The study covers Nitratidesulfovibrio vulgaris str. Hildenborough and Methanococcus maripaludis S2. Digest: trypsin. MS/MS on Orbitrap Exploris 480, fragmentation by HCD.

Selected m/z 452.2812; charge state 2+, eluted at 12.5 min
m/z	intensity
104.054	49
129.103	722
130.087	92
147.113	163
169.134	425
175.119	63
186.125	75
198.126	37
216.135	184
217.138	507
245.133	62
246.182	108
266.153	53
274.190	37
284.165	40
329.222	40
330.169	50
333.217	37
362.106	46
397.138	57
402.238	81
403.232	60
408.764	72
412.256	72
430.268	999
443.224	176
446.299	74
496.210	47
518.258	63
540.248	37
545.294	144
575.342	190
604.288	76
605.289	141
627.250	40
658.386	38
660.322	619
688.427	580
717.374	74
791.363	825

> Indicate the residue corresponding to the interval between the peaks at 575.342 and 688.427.
Delta = 113.085; match: leucine or isoleucine (L/I) (residue mass 113.084).

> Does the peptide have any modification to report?
No.

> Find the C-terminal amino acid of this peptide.
Lysine (K).

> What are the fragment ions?
y1 +K 147.11, y2 +V 246.18, y4 +SL 446.30, y5 +E 575.34, y6 +I 688.43, y7++ +K 408.76, b2 +SK 216.14, b3 +I 329.22, b5 +ES 545.29, y1-H2O 129.10, y1-NH3 130.09, b2-H2O 198.13, int(IES) 330.17

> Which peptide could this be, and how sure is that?
SKIESLVK (99%)
Further peaks fit a co-eluting peptide: IMDDPSVK/2 at m/z 452.73, with b2 245.13, y3 333.22, y4 430.27, y6 660.32, y7 791.36